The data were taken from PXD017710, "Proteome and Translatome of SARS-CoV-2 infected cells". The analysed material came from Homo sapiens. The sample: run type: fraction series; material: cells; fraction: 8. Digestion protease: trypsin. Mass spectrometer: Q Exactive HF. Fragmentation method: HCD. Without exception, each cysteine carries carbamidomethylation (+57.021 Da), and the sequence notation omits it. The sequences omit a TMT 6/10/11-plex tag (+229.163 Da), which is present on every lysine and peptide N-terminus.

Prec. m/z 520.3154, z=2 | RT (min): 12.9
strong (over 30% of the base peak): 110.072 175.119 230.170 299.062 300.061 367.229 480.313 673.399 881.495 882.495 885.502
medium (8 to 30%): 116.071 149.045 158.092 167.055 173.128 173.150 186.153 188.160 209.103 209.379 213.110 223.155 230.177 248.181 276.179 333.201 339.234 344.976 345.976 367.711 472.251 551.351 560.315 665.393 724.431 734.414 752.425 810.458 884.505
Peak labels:
y1 175.119
y5 560.315
y6 673.399
b1 367.229
b2 480.313
b3 551.351
b4 665.393
b4^2+ 333.201
b5 752.425
y1-NH3 158.092
y4-NH3 472.251
b5-H2O 734.414
b5-H2O^2+ 367.711
a1 339.234
a5 724.431
imm H 110.072
tag ion 230.170
Proposed sequence: HIANSIR
Certainty: 99%
Formula: C42[13C]4H79N14[15N]O12 | Calculated monoisotopic mass: 1038.6137 Da | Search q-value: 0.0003